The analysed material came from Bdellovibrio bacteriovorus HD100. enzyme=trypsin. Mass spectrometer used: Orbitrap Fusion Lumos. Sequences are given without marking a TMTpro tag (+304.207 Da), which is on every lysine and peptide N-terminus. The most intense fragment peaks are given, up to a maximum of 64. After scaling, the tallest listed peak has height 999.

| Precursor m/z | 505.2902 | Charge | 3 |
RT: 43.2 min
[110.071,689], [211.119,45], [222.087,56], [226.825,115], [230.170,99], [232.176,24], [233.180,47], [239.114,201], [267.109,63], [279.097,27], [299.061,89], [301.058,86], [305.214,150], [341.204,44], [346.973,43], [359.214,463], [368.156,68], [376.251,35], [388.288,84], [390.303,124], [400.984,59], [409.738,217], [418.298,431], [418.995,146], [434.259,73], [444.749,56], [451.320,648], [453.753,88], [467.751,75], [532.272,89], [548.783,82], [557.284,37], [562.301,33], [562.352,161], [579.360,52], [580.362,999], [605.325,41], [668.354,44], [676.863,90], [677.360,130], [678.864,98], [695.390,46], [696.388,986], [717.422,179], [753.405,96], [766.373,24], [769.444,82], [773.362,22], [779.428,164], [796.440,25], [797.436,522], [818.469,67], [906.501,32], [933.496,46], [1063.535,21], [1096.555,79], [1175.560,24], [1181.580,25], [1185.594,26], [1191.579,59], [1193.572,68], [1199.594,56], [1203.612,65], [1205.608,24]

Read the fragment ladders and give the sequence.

The precursor's neutral mass is 1512.849 Da, given m/z 505.2902 and charge 3+.

The y-ion series, read from the C-terminus, with a start of 19.018 (water plus a proton):
y1 451.320: +432.302 = K(+304.21)
y2 580.362: +129.042 = E
y3 717.422: +137.060 = H
y4 818.469: +101.047 = T
y5 933.496: +115.027 = D
y6 1096.555: +163.059 = Y
Beyond the last y ion, up to the whole peptide (MH+): 417.30 = L/I with the terminal +304.21

The b ions, taken from the N-terminus, build up from a proton (1.007):
b1 418.298: +417.291 = L/I with the terminal +304.21
b3 696.388: +278.090 = a gap that fits D + Y, or F + M, or M + M(+15.99) (order open)
b4 797.436: +101.048 = T
b6 1063.535: +266.099 = a gap that fits E + H (order open)
The gap from the last b ion to the whole peptide (MH+, less water) is 432.31, which corresponds to K(+304.21)

IYDTHEK, calculated mass 1512.843 Da, is the peptide that was matched. Telling L from I takes more than these masses.

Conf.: near certain
Fragment assignments: 451.32 y1, 580.36 y2, 717.42 y3, 359.21 y3^2, 818.47 y4, 409.74 y4^2, 933.50 y5, 1096.56 y6, 548.78 y6^2, 418.30 b1, 696.39 b3, 797.44 b4, 467.75 b5^2, 1063.54 b6, 532.27 b6^2, 562.35 y2-H2O, 779.43 b4-H2O, 390.30 a1, 769.44 a4, 211.12 int(TH-CO), 239.11 int(TH), 267.11 int(HE), 279.10 int(YD), 368.16 int(THE), 110.07 H immonium, 305.21 tag ion